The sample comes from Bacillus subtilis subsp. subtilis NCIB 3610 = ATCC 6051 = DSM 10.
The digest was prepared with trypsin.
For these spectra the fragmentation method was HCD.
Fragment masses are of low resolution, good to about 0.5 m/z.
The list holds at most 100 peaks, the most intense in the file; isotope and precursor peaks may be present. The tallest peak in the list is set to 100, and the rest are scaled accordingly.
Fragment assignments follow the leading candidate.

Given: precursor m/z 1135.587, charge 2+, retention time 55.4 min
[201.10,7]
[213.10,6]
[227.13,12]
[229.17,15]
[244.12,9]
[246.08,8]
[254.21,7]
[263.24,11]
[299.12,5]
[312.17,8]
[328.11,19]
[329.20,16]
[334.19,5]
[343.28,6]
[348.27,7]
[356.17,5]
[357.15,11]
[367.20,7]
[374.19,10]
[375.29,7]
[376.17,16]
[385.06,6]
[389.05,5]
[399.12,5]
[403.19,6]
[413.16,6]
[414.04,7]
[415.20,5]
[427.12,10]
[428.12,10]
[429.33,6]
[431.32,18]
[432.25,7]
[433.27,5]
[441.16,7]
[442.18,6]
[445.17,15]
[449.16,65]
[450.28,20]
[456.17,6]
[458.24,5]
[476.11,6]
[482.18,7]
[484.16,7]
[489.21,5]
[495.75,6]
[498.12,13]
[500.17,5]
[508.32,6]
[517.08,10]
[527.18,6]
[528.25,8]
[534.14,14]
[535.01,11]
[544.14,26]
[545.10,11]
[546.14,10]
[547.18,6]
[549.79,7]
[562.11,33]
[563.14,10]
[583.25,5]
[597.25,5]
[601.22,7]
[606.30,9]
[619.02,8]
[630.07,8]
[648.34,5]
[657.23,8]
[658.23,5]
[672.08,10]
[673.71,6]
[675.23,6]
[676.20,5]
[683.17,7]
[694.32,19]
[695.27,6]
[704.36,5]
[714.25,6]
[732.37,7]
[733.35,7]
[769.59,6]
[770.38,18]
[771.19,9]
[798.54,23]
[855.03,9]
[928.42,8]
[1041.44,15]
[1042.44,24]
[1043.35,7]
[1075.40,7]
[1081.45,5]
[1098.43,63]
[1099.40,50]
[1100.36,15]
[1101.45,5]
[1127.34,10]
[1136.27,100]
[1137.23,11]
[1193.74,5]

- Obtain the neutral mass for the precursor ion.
  The m/z less the proton mass (1.00728), all multiplied by 2, is 2269.159 Da.

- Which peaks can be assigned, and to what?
  y2	246.08
y4	374.19
y5	445.17
y7	683.17
y8	770.38
y12	1098.43
y12 2+	549.79
y17 2+	798.54
y18 2+	855.03
y21 2+	1042.44
b3	334.19
b4	449.16
b5	562.11
b6	675.23
b7	732.37
b9	928.42
y3-H2O	299.12
y4-H2O	356.17
y4-NH3	357.15
y5-NH3	428.12
y6-H2O	528.25
y12-NH3	1081.45
y13-H2O 2+	597.25
b5-H2O	544.14
b6-H2O	657.23
b7-H2O	714.25
a7	704.36
y11 or b10-H2O	1041.44
b4 M+1	450.28
b5-H2O M+1	545.10
b5 M+1	563.14
y8 M+1	771.19
y12 M+1	1099.40

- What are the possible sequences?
  SVFDIIGPVMIGPSSSHTAGAAR, very high, 99%